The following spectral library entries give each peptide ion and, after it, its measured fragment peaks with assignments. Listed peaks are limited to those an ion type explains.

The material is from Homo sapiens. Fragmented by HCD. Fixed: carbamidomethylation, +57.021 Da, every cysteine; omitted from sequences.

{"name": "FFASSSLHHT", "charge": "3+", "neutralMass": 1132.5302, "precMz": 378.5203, "x": [102.056,110.072,120.081,131.082,159.077,191.119,219.113,239.115,257.125,267.150,275.126,341.171,384.686,394.184,594.303,681.333,768.370], "int": [3.4,14.7,100.0,4.6,3.9,9.2,3.8,4.5,7.4,12.3,5.1,2.2,3.0,4.0,3.1,3.9,4.4], "assignment": ["y1-H2O","Imm-H","Imm-F","internal AS-CO","internal AS","internal FA-CO","internal FA","y2-H2O","y2","a2","internal HH","y6++","y7++","y3","y5","y6","y7"]}
Match confidence: secure, 99%